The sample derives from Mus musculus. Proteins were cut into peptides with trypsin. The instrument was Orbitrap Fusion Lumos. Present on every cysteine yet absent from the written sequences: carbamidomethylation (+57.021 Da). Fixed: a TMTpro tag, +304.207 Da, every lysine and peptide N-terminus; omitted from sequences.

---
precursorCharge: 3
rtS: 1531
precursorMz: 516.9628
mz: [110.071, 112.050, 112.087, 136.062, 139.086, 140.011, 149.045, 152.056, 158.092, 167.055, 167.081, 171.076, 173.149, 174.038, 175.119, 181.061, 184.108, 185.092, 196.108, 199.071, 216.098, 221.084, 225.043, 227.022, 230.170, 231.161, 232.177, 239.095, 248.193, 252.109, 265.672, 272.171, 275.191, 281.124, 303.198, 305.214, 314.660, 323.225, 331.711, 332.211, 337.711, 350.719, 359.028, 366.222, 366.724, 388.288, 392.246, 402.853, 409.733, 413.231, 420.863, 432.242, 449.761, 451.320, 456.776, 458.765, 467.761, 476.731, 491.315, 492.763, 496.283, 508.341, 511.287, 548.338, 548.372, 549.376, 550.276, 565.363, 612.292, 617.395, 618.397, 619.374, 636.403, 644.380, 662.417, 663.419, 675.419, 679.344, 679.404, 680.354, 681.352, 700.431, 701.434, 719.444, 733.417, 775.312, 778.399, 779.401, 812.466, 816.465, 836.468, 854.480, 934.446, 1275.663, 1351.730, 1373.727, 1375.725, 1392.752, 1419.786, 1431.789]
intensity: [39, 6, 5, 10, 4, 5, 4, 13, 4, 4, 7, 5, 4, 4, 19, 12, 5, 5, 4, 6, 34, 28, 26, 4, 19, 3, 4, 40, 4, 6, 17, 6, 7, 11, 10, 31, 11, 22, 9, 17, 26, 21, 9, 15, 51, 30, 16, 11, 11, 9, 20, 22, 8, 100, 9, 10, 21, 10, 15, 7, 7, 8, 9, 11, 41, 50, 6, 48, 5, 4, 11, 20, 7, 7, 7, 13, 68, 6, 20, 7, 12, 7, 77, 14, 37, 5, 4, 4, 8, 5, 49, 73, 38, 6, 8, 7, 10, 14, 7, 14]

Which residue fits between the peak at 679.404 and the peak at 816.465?
The match is histidine (H): gap 137.061, residue mass 137.059.

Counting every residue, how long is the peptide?
It contains 8 residues.

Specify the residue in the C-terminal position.
Lysine, written K.

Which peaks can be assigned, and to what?
110.071 imm. H
305.214 intact tag
392.246 b1
451.320 y1
491.315 b2
492.763 b6²⁺
511.287 parent-NH3³⁺
548.338 y2-NH3
565.363 y2
619.374 b3
679.404 y3
733.417 b4
816.465 y4

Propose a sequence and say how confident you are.
SVQNHNNK (firm, 99%)

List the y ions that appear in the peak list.
y1, y2, y3 and y4.

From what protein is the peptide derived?
Clathrin heavy chain 1 (Cltc, Q68FD5), residues 1454 to 1461; number of other genes with the same peptide: 1.

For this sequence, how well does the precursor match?
The error is 0.0 ppm relative to the theoretical m/z of 516.9628.

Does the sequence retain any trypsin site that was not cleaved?
Count: 0.